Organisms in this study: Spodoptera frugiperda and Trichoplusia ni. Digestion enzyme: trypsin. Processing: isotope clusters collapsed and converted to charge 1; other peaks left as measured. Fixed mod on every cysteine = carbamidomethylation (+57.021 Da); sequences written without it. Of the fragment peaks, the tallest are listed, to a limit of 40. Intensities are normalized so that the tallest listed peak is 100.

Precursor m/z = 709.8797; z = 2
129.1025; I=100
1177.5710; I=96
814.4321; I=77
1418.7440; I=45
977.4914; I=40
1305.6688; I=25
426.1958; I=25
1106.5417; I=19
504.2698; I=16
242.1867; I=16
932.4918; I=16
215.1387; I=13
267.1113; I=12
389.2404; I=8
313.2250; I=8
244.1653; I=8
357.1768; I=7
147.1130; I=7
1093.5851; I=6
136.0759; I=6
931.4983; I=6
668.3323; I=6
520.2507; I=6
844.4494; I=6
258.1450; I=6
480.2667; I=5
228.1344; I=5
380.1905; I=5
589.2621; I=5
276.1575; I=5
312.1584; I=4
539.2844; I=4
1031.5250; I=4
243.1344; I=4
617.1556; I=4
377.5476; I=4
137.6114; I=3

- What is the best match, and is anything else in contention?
  LKAEYPNVDIEK (confidence 99%)

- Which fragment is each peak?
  [(129.1025, "y1-H2O"), (136.0759, "immonium Y"), (147.1130, "y1"), (215.1387, "internal IE-CO"), (242.1867, "b2"), (243.1344, "internal IE"), (258.1450, "y2-H2O"), (276.1575, "y2"), (313.2250, "b3"), (389.2404, "y3"), (426.1958, "internal PNVD"), (504.2698, "y4"), (539.2844, "internal PNVDI"), (814.4321, "y7"), (977.4914, "y8"), (1106.5417, "y9"), (1177.5710, "y10"), (1305.6688, "y11")]

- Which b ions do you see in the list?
  b2 and b3.

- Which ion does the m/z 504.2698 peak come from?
  mz=504.2698; ion=y4; description=the last 4 residues (DIEK), charge 1+

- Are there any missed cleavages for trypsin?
  The chain stayed uncut after K2, which makes 1.